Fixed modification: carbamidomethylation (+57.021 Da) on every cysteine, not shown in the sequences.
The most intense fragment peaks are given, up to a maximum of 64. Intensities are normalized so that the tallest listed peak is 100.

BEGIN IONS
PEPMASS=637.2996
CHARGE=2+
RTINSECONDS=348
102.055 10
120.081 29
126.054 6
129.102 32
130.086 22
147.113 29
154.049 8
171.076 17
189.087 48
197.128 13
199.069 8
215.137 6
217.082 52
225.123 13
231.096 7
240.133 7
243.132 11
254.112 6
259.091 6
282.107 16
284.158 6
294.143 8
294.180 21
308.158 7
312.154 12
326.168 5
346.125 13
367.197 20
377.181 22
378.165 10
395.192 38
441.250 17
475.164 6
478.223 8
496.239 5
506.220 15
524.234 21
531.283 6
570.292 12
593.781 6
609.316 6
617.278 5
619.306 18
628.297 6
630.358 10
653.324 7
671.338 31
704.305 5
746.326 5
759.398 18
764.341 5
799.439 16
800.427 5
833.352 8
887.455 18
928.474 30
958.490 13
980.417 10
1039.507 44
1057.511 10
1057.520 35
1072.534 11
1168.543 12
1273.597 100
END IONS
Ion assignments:
mz,ion
147.113,y1 +K
294.180,y2 +F
441.250,y3 +F
570.292,y4 +E
671.338,y5 +T
799.439,y6 +K
928.474,y7 +E
1057.520,y8 +E
593.781,y9++ +E
217.082,b2 +SE
346.125,b3 +E
475.164,b4 +E
704.305,b6 +KT
833.352,b7 +E
980.417,b8 +F
129.102,y1-H2O
130.086,y1-NH3
653.324,y5-H2O
1039.507,y8-H2O
1168.543,y9-H2O
199.069,b2-H2O
189.087,a2
628.297,precursor-H2O++
1273.597,precursor
231.096,int TE
259.091,int EE
378.165,int TEF
102.055,immonium E
120.081,immonium F
Possible identities:
  SEEEKTEFFK (confidence 99%)
Modifications: none
Calculated mass: 1272.5874 Da
Error: -2.2 ppm
Explained intensity: 61%
Precursor neutral mass: 1272.585 Da
Residues the ladder does not order: none

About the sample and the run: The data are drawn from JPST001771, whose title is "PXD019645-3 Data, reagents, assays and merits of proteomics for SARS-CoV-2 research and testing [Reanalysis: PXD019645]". Cell lysates digested, peptides fractionated into many fractions (possibly stable isotope labelled), analysed by LC-MS/MS on an Orbitrap Fusion Lumos; reanalysed with MaxQuant. The sample: material: cells. The proteins had been digested by trypsin. For these measurements the instrument was Orbitrap Fusion Lumos.